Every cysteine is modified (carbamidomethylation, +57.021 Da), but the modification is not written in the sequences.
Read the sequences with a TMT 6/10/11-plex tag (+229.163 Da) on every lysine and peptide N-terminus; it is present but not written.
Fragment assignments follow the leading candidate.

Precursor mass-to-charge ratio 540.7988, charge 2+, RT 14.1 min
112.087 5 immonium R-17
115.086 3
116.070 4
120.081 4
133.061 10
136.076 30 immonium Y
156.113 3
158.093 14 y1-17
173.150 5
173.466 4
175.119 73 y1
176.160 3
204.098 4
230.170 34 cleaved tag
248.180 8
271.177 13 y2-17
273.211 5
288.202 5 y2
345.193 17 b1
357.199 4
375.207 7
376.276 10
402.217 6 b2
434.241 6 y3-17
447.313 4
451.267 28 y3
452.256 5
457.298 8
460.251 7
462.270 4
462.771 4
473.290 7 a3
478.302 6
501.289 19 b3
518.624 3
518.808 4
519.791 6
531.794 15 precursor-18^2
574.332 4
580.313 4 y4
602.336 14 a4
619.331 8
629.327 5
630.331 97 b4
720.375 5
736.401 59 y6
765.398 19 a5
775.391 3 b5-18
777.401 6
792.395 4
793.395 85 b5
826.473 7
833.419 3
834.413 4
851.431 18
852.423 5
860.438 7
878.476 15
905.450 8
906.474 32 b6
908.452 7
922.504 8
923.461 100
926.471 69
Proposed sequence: DGVEYLR (confidence 0.99)
Modified residues: only the fixed ones | Theoretical neutral mass: 1079.5814 Da | Precursor mass error: +1.5 ppm | Intensity explained: 59% | Backbone bonds with an ion: 6 of 6 | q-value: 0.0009 | Source protein: Proteasome subunit beta (CHLRE_10g424400v5, A8ICB3) | Protein's organism: Chlamydomonas reinhardtii | Observed mass: 1079.583 Da | Order taken from the database: none

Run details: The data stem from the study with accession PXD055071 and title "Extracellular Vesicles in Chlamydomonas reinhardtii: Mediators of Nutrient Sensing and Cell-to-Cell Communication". The sample comes from Chlamydomonas reinhardtii. Recorded for this sample: material: extracellular vesicles from culture medium. The protease used was trypsin. Setup: Orbitrap Fusion, HCD.